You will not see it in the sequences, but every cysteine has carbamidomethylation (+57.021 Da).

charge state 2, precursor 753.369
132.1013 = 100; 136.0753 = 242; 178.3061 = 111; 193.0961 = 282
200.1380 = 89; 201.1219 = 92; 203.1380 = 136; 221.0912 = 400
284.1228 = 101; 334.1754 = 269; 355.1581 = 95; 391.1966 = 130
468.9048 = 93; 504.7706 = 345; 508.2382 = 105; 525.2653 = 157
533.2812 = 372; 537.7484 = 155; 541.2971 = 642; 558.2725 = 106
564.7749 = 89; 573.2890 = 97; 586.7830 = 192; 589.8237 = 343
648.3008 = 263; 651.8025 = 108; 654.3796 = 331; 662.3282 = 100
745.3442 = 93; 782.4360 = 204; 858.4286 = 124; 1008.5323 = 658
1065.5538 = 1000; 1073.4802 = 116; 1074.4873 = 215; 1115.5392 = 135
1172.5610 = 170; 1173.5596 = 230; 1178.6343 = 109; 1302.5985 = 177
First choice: GYLGPEQLP(ox)DCLK
Conf.: less likely, 30%
Measured neutral mass: 1504.723 Da
Fragment matches: imm(Y) (136.08), a(2) (193.10), b(2) (221.09), int(GPE) (284.12), b(3) (334.18), int(PEQ) (355.16), b(4) (391.20), y(9)^2 (558.27), y(10)^2 (586.78), y(5) (648.30), b(7) (745.34), b(8) (858.43), y(9) (1115.54), y(10) (1172.56), y(10) isotope (1173.56)

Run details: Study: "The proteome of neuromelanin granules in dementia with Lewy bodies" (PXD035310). In terms of species, the sample is from Homo sapiens. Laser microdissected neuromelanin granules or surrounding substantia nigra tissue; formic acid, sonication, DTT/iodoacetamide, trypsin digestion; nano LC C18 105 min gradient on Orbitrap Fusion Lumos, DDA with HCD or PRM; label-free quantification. Cleavage enzyme: trypsin. How were the spectra acquired? On Orbitrap Fusion Lumos, using HCD.